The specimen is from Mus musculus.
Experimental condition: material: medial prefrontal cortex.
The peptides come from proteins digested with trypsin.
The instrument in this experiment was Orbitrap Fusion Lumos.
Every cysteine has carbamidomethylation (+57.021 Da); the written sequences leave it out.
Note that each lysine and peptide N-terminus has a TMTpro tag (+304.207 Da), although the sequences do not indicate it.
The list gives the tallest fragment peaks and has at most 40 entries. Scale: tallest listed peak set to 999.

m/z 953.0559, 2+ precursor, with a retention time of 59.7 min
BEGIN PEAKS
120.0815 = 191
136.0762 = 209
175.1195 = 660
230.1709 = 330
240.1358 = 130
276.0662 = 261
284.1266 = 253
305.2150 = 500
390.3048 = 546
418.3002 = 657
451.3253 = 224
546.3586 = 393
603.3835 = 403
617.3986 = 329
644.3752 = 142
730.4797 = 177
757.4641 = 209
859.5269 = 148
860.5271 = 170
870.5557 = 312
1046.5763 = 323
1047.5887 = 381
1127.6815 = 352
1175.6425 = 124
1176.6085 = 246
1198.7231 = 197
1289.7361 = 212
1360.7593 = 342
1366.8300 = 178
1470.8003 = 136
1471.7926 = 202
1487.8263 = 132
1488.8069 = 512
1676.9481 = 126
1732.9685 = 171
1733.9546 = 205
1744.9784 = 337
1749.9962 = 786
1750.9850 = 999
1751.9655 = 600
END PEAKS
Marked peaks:
ion	m/z
y1 +R	175.1195
y5	603.3835
y9	1046.5763
y10 +E	1175.6425
y13 +QAL	1487.8263
b1 +I	418.3002
b2 +Q	546.3586
b3 +A	617.3986
b4 +L	730.4797
b5 +E	859.5269
y13-NH3	1470.8003
a1	390.3048
intact tag	305.2150
y9 isotope	1047.5887
y13-NH3 isotope	1471.7926
Matches:
1) IQALESNLETLLTR: 0.99
Formula: C77[13C]7H146N20[15N]2O27
Calculated monoisotopic mass: 1904.0903 Da
Precursor error: +3.6 ppm
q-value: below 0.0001
Protein match: TBC1 domain family member 4 (Tbc1d4, Q8BYJ6)
Taxon: Mus musculus
Neutral mass: 1904.097 Da